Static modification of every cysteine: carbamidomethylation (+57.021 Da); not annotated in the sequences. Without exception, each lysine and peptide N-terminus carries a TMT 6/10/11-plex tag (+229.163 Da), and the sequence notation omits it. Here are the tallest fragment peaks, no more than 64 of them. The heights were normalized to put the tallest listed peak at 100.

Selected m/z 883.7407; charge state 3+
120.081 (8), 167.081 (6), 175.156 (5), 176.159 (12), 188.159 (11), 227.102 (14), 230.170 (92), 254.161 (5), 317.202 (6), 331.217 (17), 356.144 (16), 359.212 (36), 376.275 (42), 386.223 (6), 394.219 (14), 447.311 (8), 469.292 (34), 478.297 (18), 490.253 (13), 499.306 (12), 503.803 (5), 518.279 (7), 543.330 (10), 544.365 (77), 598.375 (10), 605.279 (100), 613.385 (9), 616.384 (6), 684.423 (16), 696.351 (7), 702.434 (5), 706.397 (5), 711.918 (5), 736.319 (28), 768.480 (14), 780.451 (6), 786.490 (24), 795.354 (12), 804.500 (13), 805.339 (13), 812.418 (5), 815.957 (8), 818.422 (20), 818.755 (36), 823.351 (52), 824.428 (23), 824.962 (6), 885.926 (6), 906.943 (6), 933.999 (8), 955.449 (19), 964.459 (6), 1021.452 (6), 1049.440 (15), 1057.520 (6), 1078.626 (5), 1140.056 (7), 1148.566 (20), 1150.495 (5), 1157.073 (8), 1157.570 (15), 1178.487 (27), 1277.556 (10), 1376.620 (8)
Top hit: EMDMSPEEVVAS(+79.97)PRAS(+79.97)PAK, probability 99%
Modified residues: phosphorylation on S12 and phosphorylation on S16
Calculated monoisotopic mass: 2648.2034 Da
Share of listed intensity explained: 62%
Bonds covered: 13 of 18
From protein: E3 ubiquitin-protein ligase TRIM32 (TRIM32, Q13049)
Explained peaks: PE internal 227.10; tag ion 230.17; PR internal 254.16; a1+ 331.22; PEE internal 356.14; b1+ 359.21; y1+ 376.28; y2+ 447.31; y7-H3PO4++ 469.29; b2+ 490.25; y7++ 518.28; y3+ 544.37; b3+ 605.28; y4-H3PO4+ 613.39; y5-H3PO4+ 684.42; b4+ 736.32; a5+ 795.35; b5-H2O+ 805.34; b5+ 823.35; a7+ 1021.45; b7+ 1049.44; a8+ 1150.50; b8+ 1178.49; b9+ 1277.56; b10+ 1376.62

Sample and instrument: The sample is from Homo sapiens. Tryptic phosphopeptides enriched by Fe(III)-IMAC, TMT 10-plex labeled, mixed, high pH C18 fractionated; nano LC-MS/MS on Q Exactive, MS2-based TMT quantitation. Recorded for this sample: material: biliary tract cancer cells; strain: KKU-055; time: 30 min; extract: Fe(III)-IMAC phosphopeptide enrichment. Digestion of the proteins employed trypsin. Analysis was carried out on Q Exactive.